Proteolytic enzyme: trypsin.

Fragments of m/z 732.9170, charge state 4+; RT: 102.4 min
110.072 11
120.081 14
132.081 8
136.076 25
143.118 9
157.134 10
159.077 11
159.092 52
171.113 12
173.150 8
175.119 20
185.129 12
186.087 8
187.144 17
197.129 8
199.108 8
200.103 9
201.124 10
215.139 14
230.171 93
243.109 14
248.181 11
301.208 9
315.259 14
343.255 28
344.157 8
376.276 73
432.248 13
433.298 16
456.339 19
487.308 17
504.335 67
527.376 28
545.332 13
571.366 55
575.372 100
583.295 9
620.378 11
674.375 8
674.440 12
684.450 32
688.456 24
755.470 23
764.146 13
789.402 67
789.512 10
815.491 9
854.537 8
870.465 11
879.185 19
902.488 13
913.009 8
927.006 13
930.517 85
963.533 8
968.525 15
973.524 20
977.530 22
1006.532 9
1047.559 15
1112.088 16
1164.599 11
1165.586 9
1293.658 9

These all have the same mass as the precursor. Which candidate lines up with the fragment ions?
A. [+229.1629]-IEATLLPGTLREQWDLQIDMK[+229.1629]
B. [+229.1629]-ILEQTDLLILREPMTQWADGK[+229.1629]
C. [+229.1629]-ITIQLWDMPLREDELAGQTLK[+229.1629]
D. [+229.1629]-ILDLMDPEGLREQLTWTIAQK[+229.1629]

Answer: D

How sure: confident, 99%
What each peak is: 143.118 is internal GL-CO, 157.134 is internal IA-CO, 159.092 is immonium W, 171.113 is internal GL, 185.129 is internal IA, 187.144 is internal LT-CO, 197.129 is internal LT-H2O, 200.103 is internal AQ, 215.139 is internal LT, 230.171 is tag ion, 315.259 is a(1), 343.255 is b(1), 376.276 is y(1), 456.339 is b(2), 487.308 is y(2)-NH3, 504.335 is y(2), 571.366 is b(3), 575.372 is y(3), 684.450 is b(4), 688.456 is y(4), 815.491 is b(5), 870.465 is b(13)++, 927.006 is b(14)++, 930.517 is b(6), 968.525 is b(15)-H2O++, 977.530 is b(15)++, 1112.088 is b(17)-H2O++